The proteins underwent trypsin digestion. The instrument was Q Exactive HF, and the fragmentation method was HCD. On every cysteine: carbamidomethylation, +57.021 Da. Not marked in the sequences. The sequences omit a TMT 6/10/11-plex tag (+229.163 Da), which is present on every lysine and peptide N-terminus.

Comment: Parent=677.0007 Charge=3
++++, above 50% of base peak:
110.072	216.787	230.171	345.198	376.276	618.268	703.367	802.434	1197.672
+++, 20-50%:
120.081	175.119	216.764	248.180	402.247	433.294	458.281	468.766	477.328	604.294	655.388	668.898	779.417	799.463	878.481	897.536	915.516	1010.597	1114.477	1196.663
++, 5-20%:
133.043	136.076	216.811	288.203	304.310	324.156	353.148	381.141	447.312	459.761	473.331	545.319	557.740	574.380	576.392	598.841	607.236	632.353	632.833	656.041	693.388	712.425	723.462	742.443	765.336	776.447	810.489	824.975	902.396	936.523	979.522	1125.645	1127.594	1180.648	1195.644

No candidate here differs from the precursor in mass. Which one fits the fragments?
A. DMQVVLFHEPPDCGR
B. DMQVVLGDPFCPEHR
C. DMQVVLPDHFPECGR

Final answer: C, DMQVVLPDHFPECGR.

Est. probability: 0.99
Fragment annotation:
230.171 → tag ion
618.268 → y5
110.072 → imm H
802.434 → b5
703.367 → b4
345.198 → b1
1114.477 → y9
604.294 → b3
915.516 → b6
175.119 → y1
120.081 → imm F
765.336 → y6
902.396 → y7
557.740 → y9++
133.043 → imm C(cam)
1127.594 → b8
632.833 → b9++